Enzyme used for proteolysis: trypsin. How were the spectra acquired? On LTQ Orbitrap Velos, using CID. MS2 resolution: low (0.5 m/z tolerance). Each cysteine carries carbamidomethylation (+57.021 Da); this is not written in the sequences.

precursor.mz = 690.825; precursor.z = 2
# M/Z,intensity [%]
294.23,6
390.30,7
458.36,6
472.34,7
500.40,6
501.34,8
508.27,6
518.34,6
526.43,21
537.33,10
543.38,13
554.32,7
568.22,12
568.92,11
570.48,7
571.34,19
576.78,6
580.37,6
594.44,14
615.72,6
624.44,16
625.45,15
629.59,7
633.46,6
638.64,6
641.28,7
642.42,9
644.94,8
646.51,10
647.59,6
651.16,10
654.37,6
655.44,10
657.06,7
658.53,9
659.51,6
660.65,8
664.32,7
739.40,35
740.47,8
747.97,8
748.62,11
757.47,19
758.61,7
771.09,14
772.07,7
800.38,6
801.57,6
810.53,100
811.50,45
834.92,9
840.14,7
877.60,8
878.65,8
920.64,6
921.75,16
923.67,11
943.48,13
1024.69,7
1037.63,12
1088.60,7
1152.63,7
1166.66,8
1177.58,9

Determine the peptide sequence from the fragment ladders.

Neutral mass 1379.635 Da (precursor m/z 690.825, 2+).

Take water plus a proton (19.018) as the start and read the y series from the C-terminus:
y(n) 390.30: +371.28 = a stretch that the mass alone does not identify
y(n) 537.33: +147.03 = F
y(n) 624.44: +87.11 = S
y(n) 739.40: +114.96 = D
y(n) 810.53: +71.13 = A
y(n) 923.67: +113.14 = L/I
y(n) 1037.63: +113.96 = N
y(n) 1166.66: +129.03 = E
The whole peptide (MH+) lies 213.98 above the last y ion, matching a gap, perhaps D + V, or L/I + T

b ions in order from the N-terminus, measured from a proton (1.007):
b(n) 458.36: +457.35 = a stretch that the mass alone does not identify
b(n) 571.34: +112.98 = L/I
b(n) 642.42: +71.08 = A
b(n) 757.47: +115.05 = D
b(n) 1177.58: +420.11 = a stretch that the mass alone does not identify
Delta (MH+ - H2O - last b): 185.05 = a gap, perhaps A + N, or G + K/Q

Across the two ladders, b 1177.58 to the complement of y 390.30: 186.23 = W

Sequence with mass gaps: <213.98>ENLADSFW<185.05>. I and L are not distinguished.

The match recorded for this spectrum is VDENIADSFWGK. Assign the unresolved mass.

- VD: calculated 214.095, observed 213.98
- GK: calculated 185.116, observed 185.05
The whole peptide comes to 1379.636 Da, against 1379.635 measured.

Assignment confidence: 99%
Fragment ions: y3 = 390.30 | b4 = 458.36 | y4 = 537.33 | a5 = 543.38 | b5-NH3 = 554.32 | b5 = 571.34 | y5 = 624.44 | b6 = 642.42 | y6 = 739.40 | b7 = 757.47 | b7 iso1 = 758.61 | y7 = 810.53 | y7 iso1 = 811.50 | y8 = 923.67 | y9 = 1037.63 | y10 = 1166.66 | b10 = 1177.58